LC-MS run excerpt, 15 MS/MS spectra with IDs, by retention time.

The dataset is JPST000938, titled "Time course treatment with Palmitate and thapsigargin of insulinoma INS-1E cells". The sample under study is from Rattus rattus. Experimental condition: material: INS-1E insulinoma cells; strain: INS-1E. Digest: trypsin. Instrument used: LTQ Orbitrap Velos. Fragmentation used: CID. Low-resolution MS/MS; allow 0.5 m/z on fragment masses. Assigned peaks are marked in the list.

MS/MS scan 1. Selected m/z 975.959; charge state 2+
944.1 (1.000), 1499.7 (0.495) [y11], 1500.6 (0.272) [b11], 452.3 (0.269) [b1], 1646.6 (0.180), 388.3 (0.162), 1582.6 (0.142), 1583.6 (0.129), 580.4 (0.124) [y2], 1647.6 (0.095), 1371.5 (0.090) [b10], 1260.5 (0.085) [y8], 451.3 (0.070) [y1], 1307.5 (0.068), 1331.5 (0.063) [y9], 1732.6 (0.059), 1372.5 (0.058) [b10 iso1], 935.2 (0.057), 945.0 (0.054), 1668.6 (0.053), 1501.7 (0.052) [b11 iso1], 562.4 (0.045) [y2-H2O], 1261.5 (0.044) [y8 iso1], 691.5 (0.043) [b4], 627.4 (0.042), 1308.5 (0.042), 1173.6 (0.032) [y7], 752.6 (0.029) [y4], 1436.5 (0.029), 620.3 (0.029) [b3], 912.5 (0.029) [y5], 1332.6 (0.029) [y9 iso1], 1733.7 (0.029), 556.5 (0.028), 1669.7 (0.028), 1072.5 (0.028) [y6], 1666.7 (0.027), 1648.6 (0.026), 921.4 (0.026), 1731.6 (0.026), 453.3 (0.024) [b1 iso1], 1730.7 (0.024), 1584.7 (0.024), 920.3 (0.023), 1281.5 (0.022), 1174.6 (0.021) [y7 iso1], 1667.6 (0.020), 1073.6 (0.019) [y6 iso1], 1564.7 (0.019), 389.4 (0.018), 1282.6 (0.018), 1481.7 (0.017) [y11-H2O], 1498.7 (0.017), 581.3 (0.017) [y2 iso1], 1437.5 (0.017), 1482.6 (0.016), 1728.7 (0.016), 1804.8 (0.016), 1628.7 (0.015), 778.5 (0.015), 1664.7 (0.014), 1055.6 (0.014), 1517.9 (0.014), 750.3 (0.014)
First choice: (+304.21)-M(+15.99)PAASTC(+57.02)C(+57.02)GDEK(+304.21)
Confidence: 0.99
Competing matches: none in contention
Mods: an iTRAQ 8-plex tag on the N-terminus, oxidation on M1, carbamidomethylation on C7, carbamidomethylation on C8 and an iTRAQ 8-plex tag on K12
Chemical formula: C64[13C]14H131N21[15N]2O28S3
Precursor neutral mass: 1949.903 Da
Order taken from the database: P2-A3, G9-D10

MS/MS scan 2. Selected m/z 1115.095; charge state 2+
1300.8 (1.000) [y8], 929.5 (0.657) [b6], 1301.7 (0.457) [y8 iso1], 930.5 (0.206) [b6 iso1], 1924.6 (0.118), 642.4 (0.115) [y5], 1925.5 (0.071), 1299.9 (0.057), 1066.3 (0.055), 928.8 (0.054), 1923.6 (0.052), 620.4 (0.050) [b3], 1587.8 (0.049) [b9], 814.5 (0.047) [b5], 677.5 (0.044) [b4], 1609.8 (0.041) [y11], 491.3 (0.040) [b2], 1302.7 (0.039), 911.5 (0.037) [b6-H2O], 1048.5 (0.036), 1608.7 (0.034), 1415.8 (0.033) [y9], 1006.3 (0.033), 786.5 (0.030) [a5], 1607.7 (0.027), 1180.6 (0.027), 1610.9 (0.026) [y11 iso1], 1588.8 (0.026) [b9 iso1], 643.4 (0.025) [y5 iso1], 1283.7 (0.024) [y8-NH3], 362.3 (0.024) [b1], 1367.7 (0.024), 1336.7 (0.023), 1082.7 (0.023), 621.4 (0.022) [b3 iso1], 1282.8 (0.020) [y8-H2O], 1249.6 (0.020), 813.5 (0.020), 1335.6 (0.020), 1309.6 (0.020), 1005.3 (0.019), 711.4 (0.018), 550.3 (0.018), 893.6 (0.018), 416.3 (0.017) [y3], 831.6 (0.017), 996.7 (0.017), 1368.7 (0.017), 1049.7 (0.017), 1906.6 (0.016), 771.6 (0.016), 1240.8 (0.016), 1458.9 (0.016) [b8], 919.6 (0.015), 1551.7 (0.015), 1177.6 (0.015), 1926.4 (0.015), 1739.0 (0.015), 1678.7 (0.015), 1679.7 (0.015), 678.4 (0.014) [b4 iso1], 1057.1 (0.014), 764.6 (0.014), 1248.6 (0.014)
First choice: (+304.21)-GEEGHDPK(+304.21)EPEQLR
Confidence: 0.90
Competing matches: none in contention
Mods: an iTRAQ 8-plex tag on the N-terminus and an iTRAQ 8-plex tag on K8
Chemical formula: C81[13C]14H153N27[15N]2O32
Protein match: Heterogeneous nuclear ribonucleoprotein A3 (Hnrnpa3, Q6URK4)
Precursor neutral mass: 2228.175 Da
Order taken from the database: P7-K8, P10-E11, Q12-R14

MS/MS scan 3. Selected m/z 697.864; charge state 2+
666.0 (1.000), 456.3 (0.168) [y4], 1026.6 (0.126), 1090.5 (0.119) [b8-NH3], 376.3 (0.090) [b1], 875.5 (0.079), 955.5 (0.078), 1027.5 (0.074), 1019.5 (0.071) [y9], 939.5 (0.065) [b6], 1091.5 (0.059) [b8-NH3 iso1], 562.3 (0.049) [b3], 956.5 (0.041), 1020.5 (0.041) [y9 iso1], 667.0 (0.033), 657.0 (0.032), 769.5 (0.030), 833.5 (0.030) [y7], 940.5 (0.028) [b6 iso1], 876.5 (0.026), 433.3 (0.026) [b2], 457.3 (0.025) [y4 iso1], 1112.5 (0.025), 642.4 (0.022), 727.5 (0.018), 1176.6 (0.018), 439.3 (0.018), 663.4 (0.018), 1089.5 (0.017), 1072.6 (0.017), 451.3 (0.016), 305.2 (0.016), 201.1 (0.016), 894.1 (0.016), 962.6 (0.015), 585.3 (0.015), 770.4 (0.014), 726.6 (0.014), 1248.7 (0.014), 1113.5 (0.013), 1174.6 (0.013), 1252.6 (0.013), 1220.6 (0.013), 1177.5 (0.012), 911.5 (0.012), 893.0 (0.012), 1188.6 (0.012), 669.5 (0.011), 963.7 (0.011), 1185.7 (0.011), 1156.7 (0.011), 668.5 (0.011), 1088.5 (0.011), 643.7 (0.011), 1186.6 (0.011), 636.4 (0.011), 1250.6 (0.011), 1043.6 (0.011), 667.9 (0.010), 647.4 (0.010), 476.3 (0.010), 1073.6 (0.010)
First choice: (+304.21)-AGETM(+15.99)EPALR
Confidence: 0.99
Competing matches: none in contention
Mods: an iTRAQ 8-plex tag on the N-terminus and oxidation on M5
Chemical formula: C51[13C]7H99N16[15N]O20S
Precursor neutral mass: 1393.713 Da
Order taken from the database: T4-E6, P7-R10

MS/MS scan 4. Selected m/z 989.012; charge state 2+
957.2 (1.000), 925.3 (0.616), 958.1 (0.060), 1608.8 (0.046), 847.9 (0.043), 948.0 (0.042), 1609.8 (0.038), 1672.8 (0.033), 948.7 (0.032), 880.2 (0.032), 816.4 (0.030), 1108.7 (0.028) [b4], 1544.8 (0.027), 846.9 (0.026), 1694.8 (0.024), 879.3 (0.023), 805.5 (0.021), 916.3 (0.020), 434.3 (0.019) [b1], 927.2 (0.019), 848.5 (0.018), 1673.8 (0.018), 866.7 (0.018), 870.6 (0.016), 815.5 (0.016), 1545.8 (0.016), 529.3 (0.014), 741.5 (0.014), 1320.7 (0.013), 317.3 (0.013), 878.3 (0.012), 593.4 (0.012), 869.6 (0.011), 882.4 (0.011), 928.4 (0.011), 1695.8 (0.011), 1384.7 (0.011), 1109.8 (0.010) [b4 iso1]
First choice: (+304.21)-EK(+304.21)LEM(+15.99)EM(+15.99)EAAR
Confidence: 0.90
Competing matches: none in contention
Mods: an iTRAQ 8-plex tag on the N-terminus, an iTRAQ 8-plex tag on K2, oxidation on M5 and oxidation on M7
Chemical formula: C68[13C]14H141N21[15N]2O28S2
Precursor neutral mass: 1976.009 Da
Order taken from the database: K2-E4, M5-R11

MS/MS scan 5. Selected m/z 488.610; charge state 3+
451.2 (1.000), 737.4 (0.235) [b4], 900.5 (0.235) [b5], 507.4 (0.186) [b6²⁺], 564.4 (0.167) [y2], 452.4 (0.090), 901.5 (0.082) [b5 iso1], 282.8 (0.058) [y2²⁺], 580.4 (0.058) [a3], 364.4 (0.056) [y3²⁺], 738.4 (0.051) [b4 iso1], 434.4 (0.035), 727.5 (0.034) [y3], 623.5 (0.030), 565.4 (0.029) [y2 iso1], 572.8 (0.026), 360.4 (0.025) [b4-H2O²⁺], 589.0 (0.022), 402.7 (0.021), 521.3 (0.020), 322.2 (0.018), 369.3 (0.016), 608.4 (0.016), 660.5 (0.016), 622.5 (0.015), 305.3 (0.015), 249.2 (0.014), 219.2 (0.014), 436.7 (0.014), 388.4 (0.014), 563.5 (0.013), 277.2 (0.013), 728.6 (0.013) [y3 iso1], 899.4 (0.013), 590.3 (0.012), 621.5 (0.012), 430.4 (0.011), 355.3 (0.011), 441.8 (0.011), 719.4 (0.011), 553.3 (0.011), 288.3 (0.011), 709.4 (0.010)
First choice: (+304.21)-ESSEYLK(+304.21)
Confidence: 0.99
Competing matches: none in contention
Mods: an iTRAQ 8-plex tag on the N-terminus and an iTRAQ 8-plex tag on K7
Chemical formula: C51[13C]14H106N14[15N]2O21
Protein match: Clustered mitochondria protein homolog (Cluh, A0A0U1RRV5)
Precursor neutral mass: 1462.808 Da
Order taken from the database: E1-E4

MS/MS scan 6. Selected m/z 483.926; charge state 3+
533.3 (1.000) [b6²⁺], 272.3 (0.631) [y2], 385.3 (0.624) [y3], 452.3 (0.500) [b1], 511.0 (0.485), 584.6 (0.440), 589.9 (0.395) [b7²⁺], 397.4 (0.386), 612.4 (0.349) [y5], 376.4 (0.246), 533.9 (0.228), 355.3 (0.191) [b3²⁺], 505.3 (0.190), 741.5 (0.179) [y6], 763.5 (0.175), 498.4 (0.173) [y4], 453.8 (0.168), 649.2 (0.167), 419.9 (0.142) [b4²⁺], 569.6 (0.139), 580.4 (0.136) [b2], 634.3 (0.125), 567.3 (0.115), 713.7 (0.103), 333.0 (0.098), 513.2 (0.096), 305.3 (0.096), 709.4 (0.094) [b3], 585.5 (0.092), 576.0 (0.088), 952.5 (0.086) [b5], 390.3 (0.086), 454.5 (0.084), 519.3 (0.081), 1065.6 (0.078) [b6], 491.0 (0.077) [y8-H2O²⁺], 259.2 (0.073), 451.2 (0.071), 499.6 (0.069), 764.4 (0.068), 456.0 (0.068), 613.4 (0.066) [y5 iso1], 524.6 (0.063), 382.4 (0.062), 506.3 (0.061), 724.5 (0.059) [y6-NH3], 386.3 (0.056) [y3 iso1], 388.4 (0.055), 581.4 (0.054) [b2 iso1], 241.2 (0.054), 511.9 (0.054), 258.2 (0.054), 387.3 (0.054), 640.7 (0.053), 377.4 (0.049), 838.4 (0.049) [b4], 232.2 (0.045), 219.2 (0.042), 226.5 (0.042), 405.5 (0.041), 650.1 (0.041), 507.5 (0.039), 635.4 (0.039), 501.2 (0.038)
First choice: (+304.21)-M(+15.99)QEENLIPR
Confidence: 0.99
Competing matches: none in contention
Mods: an iTRAQ 8-plex tag on the N-terminus and oxidation on M1
Chemical formula: C54[13C]7H104N17[15N]O20S
Protein match: Leucine-rich PPR motif-containing protein, mitochondrial (Lrpprc, Q5SGE0)
Precursor neutral mass: 1448.756 Da
Order taken from the database: P8-R9

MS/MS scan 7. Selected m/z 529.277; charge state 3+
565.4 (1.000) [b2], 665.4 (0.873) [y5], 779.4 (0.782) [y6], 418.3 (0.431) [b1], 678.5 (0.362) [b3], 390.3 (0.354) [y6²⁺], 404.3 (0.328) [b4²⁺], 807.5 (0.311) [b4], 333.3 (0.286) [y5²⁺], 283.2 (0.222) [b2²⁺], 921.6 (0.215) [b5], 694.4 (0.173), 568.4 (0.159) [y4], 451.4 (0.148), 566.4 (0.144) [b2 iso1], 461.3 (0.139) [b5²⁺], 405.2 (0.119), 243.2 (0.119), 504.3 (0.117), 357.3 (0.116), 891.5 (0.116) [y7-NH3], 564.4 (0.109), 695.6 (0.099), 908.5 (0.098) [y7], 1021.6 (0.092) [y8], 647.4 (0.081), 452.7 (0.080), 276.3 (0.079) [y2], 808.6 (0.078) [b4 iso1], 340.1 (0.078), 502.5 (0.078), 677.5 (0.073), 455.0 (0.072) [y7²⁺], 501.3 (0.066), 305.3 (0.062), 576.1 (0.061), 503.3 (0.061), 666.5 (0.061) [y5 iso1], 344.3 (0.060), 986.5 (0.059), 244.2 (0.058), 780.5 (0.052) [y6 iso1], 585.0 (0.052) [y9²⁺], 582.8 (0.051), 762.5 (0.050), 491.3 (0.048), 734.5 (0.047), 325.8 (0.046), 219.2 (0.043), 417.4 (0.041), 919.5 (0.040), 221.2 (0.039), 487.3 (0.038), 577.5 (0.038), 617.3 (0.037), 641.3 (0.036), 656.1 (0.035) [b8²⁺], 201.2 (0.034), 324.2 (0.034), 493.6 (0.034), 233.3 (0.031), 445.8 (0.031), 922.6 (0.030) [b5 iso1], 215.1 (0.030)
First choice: (+304.21)-LM(+15.99)IENPYETR
Confidence: 0.99
Competing matches: none in contention
Mods: an iTRAQ 8-plex tag on the N-terminus and oxidation on M2
Chemical formula: C62[13C]7H112N17[15N]O22S
Precursor neutral mass: 1584.809 Da
Order taken from the database: Y7-E8, T9-R10

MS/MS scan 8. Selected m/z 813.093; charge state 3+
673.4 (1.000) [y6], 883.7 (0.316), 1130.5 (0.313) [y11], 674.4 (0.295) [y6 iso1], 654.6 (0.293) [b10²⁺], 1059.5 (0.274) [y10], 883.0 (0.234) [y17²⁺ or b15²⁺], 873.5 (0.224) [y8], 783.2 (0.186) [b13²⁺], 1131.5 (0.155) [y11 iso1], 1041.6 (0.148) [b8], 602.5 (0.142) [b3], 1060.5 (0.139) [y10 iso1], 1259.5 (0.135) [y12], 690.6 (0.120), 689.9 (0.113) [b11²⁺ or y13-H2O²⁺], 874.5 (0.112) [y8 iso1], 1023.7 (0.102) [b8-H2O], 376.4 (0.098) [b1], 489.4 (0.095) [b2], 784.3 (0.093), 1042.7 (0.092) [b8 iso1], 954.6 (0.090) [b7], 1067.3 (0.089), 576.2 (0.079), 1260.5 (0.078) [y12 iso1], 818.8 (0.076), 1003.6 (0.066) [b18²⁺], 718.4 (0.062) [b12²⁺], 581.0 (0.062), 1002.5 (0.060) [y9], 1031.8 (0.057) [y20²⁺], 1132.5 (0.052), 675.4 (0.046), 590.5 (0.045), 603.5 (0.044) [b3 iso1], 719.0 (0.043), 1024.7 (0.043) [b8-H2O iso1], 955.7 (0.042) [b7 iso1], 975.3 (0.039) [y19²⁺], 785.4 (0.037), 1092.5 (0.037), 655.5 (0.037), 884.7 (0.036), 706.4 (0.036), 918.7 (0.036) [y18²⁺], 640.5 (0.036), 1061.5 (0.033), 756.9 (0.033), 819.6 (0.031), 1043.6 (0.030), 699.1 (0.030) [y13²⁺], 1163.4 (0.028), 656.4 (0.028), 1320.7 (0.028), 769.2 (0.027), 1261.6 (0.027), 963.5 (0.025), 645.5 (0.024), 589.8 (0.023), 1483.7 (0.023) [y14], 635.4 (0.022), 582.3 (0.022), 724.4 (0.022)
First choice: (+304.21)-ALLAPLASHEAGEAEPGSQER
Confidence: 0.99
Competing matches: none in contention
Mods: an iTRAQ 8-plex tag on the N-terminus
Chemical formula: C97[13C]7H169N30[15N]O36
Precursor neutral mass: 2436.257 Da
Order taken from the database: A4-A7, A14-E15, P16-S18, Q19-R21

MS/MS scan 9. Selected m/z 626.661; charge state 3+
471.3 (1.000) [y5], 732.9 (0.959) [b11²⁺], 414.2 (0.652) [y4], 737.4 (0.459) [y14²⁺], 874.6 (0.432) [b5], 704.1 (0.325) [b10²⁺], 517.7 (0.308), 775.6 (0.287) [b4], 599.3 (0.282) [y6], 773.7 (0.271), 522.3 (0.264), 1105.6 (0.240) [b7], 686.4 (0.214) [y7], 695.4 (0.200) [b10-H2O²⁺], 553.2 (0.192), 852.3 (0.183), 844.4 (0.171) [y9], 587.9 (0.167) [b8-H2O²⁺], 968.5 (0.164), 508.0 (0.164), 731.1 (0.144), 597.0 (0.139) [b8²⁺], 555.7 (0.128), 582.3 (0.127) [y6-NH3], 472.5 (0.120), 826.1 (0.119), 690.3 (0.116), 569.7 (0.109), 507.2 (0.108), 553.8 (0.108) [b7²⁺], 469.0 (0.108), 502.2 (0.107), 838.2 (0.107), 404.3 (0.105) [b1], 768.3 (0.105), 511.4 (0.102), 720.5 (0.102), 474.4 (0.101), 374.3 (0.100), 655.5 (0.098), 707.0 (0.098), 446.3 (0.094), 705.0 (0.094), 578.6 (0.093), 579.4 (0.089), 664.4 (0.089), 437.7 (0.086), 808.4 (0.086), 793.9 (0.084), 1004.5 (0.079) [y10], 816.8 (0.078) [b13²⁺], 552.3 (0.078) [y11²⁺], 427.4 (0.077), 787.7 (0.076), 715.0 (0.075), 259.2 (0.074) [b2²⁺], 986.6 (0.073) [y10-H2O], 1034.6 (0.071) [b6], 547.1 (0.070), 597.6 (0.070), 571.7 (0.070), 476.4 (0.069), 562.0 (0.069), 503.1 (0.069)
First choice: (+304.21)-VLEEVC(+57.02)ASSQGPAAR
Confidence: 0.99
Competing matches: none in contention
Mods: an iTRAQ 8-plex tag on the N-terminus and carbamidomethylation on C6
Chemical formula: C71[13C]7H132N23[15N]O27S
Precursor neutral mass: 1876.961 Da
Order taken from the database: P12-A13, A14-R15

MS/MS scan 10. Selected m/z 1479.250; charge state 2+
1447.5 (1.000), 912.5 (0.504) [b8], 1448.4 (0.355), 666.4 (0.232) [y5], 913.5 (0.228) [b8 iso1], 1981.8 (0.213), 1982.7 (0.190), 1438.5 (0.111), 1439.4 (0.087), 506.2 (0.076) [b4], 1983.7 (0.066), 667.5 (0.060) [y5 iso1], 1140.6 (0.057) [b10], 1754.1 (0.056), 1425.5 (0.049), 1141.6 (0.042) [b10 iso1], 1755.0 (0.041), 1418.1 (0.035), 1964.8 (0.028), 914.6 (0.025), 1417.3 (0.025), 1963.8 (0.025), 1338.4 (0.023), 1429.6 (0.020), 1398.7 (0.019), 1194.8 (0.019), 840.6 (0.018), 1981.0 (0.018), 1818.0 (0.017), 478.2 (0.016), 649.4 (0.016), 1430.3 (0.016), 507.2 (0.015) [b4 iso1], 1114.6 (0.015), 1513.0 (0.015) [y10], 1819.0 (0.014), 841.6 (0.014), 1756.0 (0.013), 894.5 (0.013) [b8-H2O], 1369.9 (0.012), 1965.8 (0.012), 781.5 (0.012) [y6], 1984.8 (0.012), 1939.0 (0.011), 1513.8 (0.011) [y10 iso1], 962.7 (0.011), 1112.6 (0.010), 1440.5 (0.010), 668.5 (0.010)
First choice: (+42.01)-SYGRPPPDVEGM(+15.99)TSLK(+304.21)VDNLTYR
Confidence: 0.90
Competing matches: none in contention
Mods: acetylation on the N-terminus, oxidation on M12 and an iTRAQ 8-plex tag on K16
Chemical formula: C122[13C]7H205N34[15N]O42S
Protein match: Serine/arginine-rich splicing factor 2 (Srsf2, Q6PDU1)
Precursor neutral mass: 2956.485 Da
Order taken from the database: S1-R4, P5-D8, V9-E10, G11-T13, S14-V17, N19-R23

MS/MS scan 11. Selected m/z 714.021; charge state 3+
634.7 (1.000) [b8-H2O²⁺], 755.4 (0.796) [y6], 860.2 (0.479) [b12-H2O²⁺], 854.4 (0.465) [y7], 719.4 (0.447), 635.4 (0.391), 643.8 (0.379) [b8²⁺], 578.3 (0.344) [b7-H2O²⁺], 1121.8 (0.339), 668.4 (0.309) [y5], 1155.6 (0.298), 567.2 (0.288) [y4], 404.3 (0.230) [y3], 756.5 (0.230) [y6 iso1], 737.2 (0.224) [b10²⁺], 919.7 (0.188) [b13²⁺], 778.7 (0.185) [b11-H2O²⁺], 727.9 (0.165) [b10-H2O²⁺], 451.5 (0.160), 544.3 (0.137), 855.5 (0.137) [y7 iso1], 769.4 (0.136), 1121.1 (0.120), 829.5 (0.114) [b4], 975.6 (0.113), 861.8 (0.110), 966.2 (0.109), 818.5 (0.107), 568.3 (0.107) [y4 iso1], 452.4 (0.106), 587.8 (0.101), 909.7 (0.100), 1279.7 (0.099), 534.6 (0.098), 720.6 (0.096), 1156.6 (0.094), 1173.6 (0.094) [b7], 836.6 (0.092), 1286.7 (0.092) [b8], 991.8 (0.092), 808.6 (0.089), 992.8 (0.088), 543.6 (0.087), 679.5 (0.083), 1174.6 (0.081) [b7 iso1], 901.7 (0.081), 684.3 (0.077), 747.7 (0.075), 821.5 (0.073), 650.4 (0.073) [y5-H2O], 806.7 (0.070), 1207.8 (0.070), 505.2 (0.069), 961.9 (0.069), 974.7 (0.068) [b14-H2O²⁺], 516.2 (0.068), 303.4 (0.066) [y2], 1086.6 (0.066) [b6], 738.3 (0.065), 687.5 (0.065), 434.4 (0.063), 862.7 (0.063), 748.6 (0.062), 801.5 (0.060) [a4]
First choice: (+304.21)-FTM(+15.99)EQESLVSTYTQR
Confidence: 0.99
Competing matches: none in contention
Mods: an iTRAQ 8-plex tag on the N-terminus and oxidation on M3
Chemical formula: C85[13C]7H146N23[15N]O32S
Protein match: A-kinase anchor protein SPHKAP (Sphkap, P0C6C0)
Precursor neutral mass: 2139.041 Da
Order taken from the database: F1-E4, Q5-E6, Q14-R15

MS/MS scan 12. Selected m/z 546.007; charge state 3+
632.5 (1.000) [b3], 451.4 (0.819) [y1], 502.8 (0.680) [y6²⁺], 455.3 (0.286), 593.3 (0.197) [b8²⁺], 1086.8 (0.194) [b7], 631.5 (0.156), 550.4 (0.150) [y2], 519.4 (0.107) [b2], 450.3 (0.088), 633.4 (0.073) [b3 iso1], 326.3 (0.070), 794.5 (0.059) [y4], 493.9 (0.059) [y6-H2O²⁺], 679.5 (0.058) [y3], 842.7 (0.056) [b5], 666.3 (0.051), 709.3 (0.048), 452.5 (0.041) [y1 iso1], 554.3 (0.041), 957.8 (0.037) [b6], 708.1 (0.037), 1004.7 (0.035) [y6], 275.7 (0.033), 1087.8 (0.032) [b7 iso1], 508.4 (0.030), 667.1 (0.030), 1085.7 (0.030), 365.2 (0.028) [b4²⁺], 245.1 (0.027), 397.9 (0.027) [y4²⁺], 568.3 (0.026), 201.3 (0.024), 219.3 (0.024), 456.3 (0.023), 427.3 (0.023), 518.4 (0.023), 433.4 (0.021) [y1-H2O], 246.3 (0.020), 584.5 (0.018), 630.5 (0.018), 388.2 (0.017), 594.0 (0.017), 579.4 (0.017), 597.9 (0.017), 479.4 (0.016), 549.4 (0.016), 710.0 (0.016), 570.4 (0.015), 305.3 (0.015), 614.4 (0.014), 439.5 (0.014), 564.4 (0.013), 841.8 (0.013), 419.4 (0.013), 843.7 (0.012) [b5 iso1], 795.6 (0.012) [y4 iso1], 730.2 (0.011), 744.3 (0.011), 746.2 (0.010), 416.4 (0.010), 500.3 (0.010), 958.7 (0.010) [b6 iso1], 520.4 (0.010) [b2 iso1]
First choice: (+304.21)-TLIPLDEVK(+304.21)
Confidence: 0.99
Competing matches: none in contention
Mods: an iTRAQ 8-plex tag on the N-terminus and an iTRAQ 8-plex tag on K9
Chemical formula: C61[13C]14H130N16[15N]2O21
Precursor neutral mass: 1634.999 Da
Order taken from the database: T1-L2

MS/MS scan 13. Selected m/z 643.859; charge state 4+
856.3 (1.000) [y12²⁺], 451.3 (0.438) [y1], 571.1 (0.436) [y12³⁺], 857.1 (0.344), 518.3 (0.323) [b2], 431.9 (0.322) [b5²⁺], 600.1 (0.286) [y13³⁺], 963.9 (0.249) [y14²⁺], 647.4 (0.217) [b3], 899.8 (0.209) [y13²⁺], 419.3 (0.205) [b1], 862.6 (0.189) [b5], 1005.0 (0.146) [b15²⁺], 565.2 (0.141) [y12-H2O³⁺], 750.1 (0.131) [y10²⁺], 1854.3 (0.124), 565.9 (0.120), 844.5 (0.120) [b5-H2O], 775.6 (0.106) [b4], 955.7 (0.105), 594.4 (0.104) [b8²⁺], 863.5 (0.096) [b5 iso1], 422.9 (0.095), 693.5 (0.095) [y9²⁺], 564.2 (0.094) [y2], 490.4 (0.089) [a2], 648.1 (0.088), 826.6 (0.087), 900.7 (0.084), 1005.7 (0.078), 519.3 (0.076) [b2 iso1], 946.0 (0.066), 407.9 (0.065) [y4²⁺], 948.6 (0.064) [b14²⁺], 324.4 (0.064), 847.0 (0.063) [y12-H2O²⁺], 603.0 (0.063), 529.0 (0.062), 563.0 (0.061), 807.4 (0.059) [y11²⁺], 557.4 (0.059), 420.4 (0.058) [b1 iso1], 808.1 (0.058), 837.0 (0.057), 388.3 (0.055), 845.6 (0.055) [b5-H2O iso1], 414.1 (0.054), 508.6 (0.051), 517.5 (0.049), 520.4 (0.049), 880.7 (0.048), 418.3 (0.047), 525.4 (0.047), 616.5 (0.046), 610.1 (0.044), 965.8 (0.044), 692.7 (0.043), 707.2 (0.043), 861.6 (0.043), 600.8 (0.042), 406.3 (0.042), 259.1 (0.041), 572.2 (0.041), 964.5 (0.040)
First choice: (+304.21)-NVEQSPDLQDQLSHLLK(+304.21)
Confidence: 0.99
Competing matches: none in contention
Mods: an iTRAQ 8-plex tag on the N-terminus and an iTRAQ 8-plex tag on K17
Chemical formula: C98[13C]14H186N30[15N]2O36
Protein match: BLOC-1-related complex subunit 7 (Borcs7, A6JHN6)
Precursor neutral mass: 2571.407 Da
Order taken from the database: Q9-S13

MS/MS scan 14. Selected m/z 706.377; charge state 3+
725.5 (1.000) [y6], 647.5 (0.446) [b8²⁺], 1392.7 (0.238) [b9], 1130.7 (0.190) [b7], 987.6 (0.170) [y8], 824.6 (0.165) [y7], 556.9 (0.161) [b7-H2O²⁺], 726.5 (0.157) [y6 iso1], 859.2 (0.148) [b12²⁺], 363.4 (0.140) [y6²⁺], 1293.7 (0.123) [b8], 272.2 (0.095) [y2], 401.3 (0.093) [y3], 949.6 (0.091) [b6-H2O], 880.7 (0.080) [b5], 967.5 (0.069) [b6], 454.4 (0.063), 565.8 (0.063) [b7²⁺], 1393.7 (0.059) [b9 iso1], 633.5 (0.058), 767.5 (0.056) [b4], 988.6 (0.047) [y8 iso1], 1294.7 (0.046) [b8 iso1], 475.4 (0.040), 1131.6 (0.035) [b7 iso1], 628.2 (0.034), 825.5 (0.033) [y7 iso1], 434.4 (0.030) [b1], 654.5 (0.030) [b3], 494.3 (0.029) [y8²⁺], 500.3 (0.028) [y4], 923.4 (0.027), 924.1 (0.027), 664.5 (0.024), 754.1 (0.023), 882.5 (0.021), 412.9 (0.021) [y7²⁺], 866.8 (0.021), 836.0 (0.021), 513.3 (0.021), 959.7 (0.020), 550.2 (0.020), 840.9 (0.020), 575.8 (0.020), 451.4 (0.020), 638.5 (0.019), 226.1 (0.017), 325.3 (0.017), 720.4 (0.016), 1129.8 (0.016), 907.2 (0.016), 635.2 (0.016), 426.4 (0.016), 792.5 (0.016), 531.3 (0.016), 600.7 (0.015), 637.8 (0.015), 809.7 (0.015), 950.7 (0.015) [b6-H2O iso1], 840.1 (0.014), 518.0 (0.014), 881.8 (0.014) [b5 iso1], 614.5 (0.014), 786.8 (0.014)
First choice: (+304.21)-EYGLLSYYVPQVEPR
Confidence: 0.99
Competing matches: none in contention
Mods: an iTRAQ 8-plex tag on the N-terminus
Chemical formula: C92[13C]7H149N22[15N]O28
Protein match: Small ribosomal subunit protein mS40 (Mrps18b, F6Q5K7)
Precursor neutral mass: 2116.109 Da
Order taken from the database: Y2-G3, P10-Q11, P14-R15

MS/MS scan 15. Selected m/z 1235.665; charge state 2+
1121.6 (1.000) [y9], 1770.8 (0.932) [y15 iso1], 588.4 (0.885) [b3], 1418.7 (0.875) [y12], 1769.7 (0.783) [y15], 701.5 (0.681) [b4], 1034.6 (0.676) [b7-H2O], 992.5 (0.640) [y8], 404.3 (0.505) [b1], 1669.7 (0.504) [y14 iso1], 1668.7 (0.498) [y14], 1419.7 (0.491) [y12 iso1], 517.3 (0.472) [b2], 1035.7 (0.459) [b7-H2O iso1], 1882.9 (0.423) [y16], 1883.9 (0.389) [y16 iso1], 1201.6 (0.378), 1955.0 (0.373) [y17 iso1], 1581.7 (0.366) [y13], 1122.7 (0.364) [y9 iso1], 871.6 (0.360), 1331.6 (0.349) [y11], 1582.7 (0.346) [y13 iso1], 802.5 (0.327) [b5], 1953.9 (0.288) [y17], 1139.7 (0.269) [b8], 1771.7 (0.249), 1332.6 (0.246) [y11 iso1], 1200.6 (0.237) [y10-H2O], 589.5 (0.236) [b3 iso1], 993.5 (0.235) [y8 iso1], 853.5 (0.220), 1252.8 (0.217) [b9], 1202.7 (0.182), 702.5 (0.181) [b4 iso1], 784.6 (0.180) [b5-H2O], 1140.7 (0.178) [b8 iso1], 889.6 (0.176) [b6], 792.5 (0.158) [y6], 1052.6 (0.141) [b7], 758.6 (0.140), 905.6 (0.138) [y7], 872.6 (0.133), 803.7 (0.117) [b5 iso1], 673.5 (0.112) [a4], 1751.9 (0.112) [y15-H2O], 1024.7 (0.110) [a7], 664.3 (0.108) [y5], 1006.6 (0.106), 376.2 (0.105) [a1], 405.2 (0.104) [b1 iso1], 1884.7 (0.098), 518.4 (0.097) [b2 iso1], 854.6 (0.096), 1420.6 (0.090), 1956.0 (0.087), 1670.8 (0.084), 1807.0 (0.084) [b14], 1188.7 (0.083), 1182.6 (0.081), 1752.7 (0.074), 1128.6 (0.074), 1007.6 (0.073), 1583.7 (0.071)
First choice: (+304.21)-VLAITSYSIPESIQSLEC(+57.02)R
Confidence: 0.99
Competing matches: none in contention
Mods: an iTRAQ 8-plex tag on the N-terminus and carbamidomethylation on C18
Chemical formula: C101[13C]7H180N27[15N]O35S
Protein match: CMP-N-acetylneuraminate-beta-galactosamide-alpha-2,3-sialyltransferase 4 (St3gal4, P61131)
Precursor neutral mass: 2469.315 Da
Order taken from the database: S15-R19